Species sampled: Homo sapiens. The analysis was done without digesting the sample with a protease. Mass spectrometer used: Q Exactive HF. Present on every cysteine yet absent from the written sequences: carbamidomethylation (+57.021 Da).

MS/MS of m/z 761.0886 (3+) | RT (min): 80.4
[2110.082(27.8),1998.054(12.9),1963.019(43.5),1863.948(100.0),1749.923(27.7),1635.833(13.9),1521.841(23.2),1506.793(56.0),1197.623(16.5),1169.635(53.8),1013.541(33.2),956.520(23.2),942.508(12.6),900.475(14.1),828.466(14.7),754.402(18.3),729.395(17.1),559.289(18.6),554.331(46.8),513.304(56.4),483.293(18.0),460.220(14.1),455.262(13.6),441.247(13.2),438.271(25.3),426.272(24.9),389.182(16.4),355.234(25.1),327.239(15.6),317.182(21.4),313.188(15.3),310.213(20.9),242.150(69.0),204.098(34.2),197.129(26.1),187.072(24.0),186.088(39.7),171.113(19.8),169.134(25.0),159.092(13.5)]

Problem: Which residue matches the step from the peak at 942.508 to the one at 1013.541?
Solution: The match is alanine (A): gap 71.033, residue mass 71.037.

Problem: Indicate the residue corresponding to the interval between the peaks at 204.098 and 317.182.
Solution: The match is leucine or isoleucine (L/I): gap 113.084, residue mass 113.084.

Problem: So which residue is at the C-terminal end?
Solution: G, that is, glycine.

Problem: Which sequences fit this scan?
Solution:
1. AVALAGAPYQAVGLVQGTTPVLQG (prob. 98%)

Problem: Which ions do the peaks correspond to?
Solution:
169.134: internal PV-CO
171.113: b2
186.088: y2-H2O
187.072: y2-NH3
197.129: internal PV
204.098: y2
242.150: b3
310.213: internal PVL
313.188: internal ALAG
317.182: y3
327.239: a4
355.234: b4
389.182: internal PYQ
426.272: b5
438.271: internal PVLQ
460.220: internal APYQ
483.293: b6
513.304: y5
554.331: b7
559.289: internal PYQAV
900.475: y9
942.508: b10
1013.541: b11
1169.635: b13

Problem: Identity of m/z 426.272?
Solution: m/z 426.272, ion b5, the first 5 residues (AVALA), charge 1+.

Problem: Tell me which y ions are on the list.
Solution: y2, y3, y5 and y9.

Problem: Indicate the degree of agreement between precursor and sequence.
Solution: The theoretical value, m/z 761.0899, yields a relative error of -1.7 ppm.

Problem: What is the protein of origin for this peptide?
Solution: D-3-phosphoglycerate dehydrogenase (PHGDH, O43175), residues 424 to 447.